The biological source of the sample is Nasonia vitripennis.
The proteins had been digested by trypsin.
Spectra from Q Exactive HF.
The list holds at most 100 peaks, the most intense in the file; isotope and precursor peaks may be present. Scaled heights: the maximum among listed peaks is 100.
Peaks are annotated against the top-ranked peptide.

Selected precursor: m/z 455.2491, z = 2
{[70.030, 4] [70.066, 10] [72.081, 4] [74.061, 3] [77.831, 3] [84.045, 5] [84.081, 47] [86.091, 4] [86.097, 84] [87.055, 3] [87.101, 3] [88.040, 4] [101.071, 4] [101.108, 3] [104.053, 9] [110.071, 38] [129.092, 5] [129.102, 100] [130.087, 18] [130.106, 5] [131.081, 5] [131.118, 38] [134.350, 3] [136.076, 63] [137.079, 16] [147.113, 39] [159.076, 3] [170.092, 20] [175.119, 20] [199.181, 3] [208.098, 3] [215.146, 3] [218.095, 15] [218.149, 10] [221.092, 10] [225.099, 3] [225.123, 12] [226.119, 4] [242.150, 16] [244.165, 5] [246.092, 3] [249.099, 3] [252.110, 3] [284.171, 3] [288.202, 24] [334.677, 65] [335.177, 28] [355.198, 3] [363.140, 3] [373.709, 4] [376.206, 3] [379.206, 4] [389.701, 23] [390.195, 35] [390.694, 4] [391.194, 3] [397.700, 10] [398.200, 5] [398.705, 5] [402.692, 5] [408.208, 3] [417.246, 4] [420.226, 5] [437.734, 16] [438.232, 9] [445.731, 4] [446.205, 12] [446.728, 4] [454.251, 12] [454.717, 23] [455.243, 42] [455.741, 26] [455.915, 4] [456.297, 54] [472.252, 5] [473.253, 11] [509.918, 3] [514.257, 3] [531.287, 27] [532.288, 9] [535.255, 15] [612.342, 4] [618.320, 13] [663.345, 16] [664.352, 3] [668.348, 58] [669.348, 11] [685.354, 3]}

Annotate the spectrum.
175.119 -> y1+ +R; 288.202 -> y2+ +L; 417.246 -> y3+ +E; 531.287 -> y4+ +N; 668.348 -> y5+ +H; 334.677 -> y5++; 242.150 -> b2+ +LQ; 379.206 -> b3+ +H; 514.257 -> y4-NH3+; 389.701 -> y6-H2O++; 390.195 -> y6-NH3++; 225.123 -> b2-NH3+; 252.110 -> internal-HN; 84.045 -> imm E-H2O; 86.097 -> imm L/I; 87.055 -> imm N; 101.071 -> imm Q; 110.071 -> imm H; 87.101 -> imm L/I M+1; 335.177 -> y5++ M+1; 390.694 -> y6-NH3++ M+1; 391.194 -> y6-NH3++ M+2; 532.288 -> y4+ M+1; 669.348 -> y5+ M+1

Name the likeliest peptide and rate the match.
LQHNELR (0.99)

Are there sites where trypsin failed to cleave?
Missed sites: 0.

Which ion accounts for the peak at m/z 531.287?
You are looking at y4+ at m/z 531.287, which corresponds to the last 4 residues (NELR), charge 1+.

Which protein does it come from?
Uncharacterized protein (A0A7M7GEY7), residues 440 to 446; number of other genes with the same peptide: 1.

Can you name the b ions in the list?
b2 and b3.